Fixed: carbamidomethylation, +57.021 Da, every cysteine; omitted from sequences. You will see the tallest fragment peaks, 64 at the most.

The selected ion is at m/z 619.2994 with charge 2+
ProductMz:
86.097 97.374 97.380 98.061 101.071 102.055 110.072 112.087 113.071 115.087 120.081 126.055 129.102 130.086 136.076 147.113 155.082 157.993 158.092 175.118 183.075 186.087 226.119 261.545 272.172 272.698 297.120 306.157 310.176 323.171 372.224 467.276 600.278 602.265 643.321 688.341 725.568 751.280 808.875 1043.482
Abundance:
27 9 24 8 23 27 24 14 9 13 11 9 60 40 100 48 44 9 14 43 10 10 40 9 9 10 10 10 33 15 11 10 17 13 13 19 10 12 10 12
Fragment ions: 147.113 (y1) | 310.176 (y2) | 1043.482 (y9) | 323.171 (b4) | 600.278 (b6) | 129.102 (y1-18) | 130.086 (y1-17) | 226.119 (PGA internal) | 101.071 (immonium Q) | 102.055 (immonium E) | 136.076 (immonium Y)
Peptide: PPGAYNAQEYK (prob. 99%)
Mods: none
Formula: C56H80N14O18
Monoisotopic mass: 1236.5775 Da
Matched intensity: 49%
Backbone bonds with an ion: 5 of 10
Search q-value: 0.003
Protein's organism: Chlamydomonas reinhardtii
Neutral mass: 1236.584 Da

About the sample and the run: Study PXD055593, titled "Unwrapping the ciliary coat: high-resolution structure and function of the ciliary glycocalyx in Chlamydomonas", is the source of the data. The sample comes from Chlamydomonas reinhardtii. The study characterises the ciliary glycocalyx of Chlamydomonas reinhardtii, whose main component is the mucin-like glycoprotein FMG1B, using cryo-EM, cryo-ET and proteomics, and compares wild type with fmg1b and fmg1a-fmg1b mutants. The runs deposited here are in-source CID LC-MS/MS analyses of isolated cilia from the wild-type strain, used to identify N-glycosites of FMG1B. Cleavage enzyme: trypsin. Data were collected with HCD fragmentation on Q Exactive HF.